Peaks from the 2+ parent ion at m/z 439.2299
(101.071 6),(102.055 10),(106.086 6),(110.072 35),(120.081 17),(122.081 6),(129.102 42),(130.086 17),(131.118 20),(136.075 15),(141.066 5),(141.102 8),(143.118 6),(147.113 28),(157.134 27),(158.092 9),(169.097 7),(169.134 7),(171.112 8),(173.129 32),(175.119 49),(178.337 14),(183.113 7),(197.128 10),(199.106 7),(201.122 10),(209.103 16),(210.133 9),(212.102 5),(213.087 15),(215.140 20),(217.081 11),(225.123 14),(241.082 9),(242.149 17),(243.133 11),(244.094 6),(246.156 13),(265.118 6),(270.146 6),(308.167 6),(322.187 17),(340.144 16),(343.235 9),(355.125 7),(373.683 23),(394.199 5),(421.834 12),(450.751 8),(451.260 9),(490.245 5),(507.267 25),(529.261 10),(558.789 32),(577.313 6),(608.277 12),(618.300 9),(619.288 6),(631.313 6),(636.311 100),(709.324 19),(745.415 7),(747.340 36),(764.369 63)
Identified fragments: 175.119 -> y1, 246.156 -> y2, 507.267 -> y4, 636.311 -> y5, 764.369 -> y6, 242.149 -> b2, 158.092 -> y1-NH3, 490.245 -> y4-NH3, 618.300 -> y5-H2O, 619.288 -> y5-NH3, 747.340 -> y6-NH3, 373.683 -> y6-H2O(2+), 225.123 -> b2-NH3, 101.071 -> Imm-Q, 102.055 -> Imm-E, 120.081 -> Imm-F
Shortlist:
#1 IQENFAR (secure)
Modified residues: none; Precursor mass error: -0.1 ppm; Matched intensity: 40%; Bond coverage: 5 of 6; Protein's organism: Vibrio cholerae

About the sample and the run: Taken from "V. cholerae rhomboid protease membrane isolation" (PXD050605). The sample originates from Vibrio cholerae O1 biovar El Tor str. N16961. Conditions of this sample: strain: N16961; material: membrane fraction; fraction: gel band 10. Digestion of the proteins employed trypsin. Mass spectrometer: Orbitrap Fusion Lumos.